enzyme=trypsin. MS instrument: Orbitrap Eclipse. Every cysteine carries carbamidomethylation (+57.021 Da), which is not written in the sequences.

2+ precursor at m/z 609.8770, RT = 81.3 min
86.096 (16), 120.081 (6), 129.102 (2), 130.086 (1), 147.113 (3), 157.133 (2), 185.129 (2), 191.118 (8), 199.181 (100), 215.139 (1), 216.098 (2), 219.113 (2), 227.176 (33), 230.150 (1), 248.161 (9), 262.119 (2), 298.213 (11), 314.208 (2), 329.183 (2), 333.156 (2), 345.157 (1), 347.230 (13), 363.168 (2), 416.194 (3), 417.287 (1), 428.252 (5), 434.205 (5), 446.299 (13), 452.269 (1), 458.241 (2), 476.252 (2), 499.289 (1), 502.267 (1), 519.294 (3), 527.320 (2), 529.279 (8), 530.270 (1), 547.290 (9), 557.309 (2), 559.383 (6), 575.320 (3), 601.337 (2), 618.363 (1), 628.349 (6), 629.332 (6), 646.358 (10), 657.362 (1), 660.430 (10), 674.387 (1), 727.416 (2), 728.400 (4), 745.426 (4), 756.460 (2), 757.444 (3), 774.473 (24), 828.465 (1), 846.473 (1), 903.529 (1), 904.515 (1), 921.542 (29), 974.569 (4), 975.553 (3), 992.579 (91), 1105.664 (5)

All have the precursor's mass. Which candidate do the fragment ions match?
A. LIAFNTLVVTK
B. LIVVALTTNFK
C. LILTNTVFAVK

A, LIAFNTLVVTK.

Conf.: 99%
Peaks accounted for:
mz,ion
86.096,immonium L/I
120.081,immonium F
129.102,y1-H2O
130.086,y1-NH3
147.113,y1
157.133,IA-CO internal
185.129,IA internal
191.118,AF-CO internal
199.181,a2
215.139,TL internal
216.098,NT internal
219.113,AF internal
227.176,b2
230.150,y2-H2O
248.161,y2
262.119,FN internal
298.213,b3
314.208,TLV internal
329.183,NTL internal
333.156,AFN internal
345.157,FNT-H2O internal
347.230,y3
363.168,FNT internal
428.252,NTLV internal
434.205,AFNT internal
446.299,y4
452.269,y8-H2O++
476.252,FNTL internal
559.383,y5
660.430,y6
756.460,y7-H2O
757.444,y7-NH3
774.473,y7
903.529,y8-H2O
904.515,y8-NH3
921.542,y8
974.569,y9-H2O
975.553,y9-NH3
992.579,y9
1105.664,y10